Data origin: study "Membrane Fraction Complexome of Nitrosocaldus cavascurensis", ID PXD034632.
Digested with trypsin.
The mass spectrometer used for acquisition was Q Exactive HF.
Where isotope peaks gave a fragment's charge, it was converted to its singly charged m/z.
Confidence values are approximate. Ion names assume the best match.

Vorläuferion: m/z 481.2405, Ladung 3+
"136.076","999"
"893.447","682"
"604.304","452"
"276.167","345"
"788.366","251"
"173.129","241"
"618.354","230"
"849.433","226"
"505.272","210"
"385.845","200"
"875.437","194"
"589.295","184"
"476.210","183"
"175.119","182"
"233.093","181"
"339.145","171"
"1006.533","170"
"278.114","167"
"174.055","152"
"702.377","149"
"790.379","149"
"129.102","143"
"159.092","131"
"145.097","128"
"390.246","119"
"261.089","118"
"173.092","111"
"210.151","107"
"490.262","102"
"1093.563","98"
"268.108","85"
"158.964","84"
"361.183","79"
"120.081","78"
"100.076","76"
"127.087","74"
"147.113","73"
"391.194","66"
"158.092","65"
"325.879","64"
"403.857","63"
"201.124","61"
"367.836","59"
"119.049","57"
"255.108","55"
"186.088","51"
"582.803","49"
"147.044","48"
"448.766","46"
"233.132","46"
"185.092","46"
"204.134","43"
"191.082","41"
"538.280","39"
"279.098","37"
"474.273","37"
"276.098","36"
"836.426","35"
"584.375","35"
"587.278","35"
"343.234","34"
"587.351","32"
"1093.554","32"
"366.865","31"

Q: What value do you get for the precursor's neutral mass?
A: 1440.700 Da [(m/z − 1.00728) × 3].

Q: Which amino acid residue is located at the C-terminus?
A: Arginine, symbol R.

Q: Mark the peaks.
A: imm Y 136.076, y1-NH3 158.092, imm W 159.092, internal SI-CO 173.129, y1 175.119, internal NA 186.088, internal SI 201.124, b2-NH3 261.089, internal GW[Dioxidation] 276.098, b2 278.114, y3 390.246, internal SIGW[Dioxidation] 476.210, y4 505.272, y9-H2O 2+ 538.280, y10 2+ 582.803, y5 618.354, y6 836.426, y7-H2O 875.437, y7 893.447, y8 1006.533, y9 1093.563

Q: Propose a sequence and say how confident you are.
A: YNASIGW[Dioxidation]IDSKR, 0.90

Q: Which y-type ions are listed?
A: y1, y3, y4, y5, y6, y7, y8, y9 and y10.

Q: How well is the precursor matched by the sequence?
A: The computed m/z is 481.2405; the error is therefore 0.0 ppm.

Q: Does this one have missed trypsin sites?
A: 1 altogether: after K11.

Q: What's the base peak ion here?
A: m/z 136.076 is due to imm Y, that is, the immonium ion of tyrosine.